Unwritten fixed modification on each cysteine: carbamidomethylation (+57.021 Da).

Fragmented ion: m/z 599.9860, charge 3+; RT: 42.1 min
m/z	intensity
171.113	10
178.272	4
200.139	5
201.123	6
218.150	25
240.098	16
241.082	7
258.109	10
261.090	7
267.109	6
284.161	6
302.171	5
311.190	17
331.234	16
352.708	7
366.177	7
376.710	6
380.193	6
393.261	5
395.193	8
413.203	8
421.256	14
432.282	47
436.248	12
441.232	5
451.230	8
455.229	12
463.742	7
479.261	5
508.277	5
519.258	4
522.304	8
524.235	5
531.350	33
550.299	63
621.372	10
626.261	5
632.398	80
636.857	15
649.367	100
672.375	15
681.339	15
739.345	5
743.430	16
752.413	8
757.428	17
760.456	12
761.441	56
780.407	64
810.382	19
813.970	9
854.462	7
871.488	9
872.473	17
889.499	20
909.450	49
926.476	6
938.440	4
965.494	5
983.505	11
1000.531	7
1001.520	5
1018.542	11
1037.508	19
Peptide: VAIHEVMEQQ[Deamidated]TVTIAK [99%]
Precursor mass error: +1.1 ppm; Cleavages seen: 12 of 15; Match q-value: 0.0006; Measured neutral mass: 1796.936 Da
Fragment assignments:
171.113 → b2
200.139 → y2-H2O
201.123 → y2-NH3
218.150 → y2
240.098 → int. EQ-H2O
258.109 → int. EQ
261.090 → int. ME
267.109 → int. HE
284.161 → int. TVT-H2O
302.171 → int. TVT
331.234 → y3
366.177 → int. HEV
380.193 → int. IHE
393.261 → a4
421.256 → b4
432.282 → y4
436.248 → y8-H2O(2+)
451.230 → int. AIHE
455.229 → b8(2+)
479.261 → int. IHEV
519.258 → b9(2+)
522.304 → a5
531.350 → y5
550.299 → b5
621.372 → a6
632.398 → y6
649.367 → b6
743.430 → y7-H2O
752.413 → a7
761.441 → y7
780.407 → b7
871.488 → y8-H2O
872.473 → y8-NH3
889.499 → y8
909.450 → b8
1000.531 → y9-H2O
1001.520 → y9-NH3
1018.542 → y9
1037.508 → b9

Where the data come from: The analysed material came from Saccharomyces cerevisiae. Sample conditions: run type: fraction series; material: purified MCM2-7 double hexamer-Sld3/Sld7 protein complex; treatment: BS3 crosslinking; dose: 5 mM BS3; extract: tryptic peptides, size exclusion enriched crosslinked peptides; fraction: SEC fraction 9. Enzyme used for proteolysis: trypsin. The mass spectrometer was Orbitrap Fusion Lumos.